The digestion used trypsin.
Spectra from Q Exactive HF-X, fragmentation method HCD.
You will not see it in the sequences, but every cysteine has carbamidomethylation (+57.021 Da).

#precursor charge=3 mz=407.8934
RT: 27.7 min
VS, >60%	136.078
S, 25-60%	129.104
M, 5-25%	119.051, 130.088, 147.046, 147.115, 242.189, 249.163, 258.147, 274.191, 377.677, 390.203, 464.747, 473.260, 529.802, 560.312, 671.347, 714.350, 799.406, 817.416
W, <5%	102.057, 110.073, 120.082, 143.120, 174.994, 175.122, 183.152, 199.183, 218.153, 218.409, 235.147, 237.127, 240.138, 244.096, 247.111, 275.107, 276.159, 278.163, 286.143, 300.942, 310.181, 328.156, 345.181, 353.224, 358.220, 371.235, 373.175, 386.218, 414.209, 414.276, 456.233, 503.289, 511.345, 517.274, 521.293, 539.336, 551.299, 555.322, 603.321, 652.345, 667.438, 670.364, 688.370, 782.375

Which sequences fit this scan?
YLKEQGLNEK
Match confidence: 0.99

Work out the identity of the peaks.
147.115 -> y1 | 276.159 -> y2 | 390.203 -> y3 | 503.289 -> y4 | 560.312 -> y5 | 688.370 -> y6 | 817.416 -> y7 | 473.260 -> y8++ | 529.802 -> y9++ | 129.104 -> y1-H2O | 130.088 -> y1-NH3 | 258.147 -> y2-H2O | 373.175 -> y3-NH3 | 670.364 -> y6-H2O | 671.347 -> y6-NH3 | 799.406 -> y7-H2O | 521.293 -> y9-NH3++ | 517.274 -> b4-NH3 | 249.163 -> a2 | 242.189 -> int LK | 244.096 -> int NE | 353.224 -> int LKE-H2O | 371.235 -> int LKE | 102.057 -> immonium E | 136.078 -> immonium Y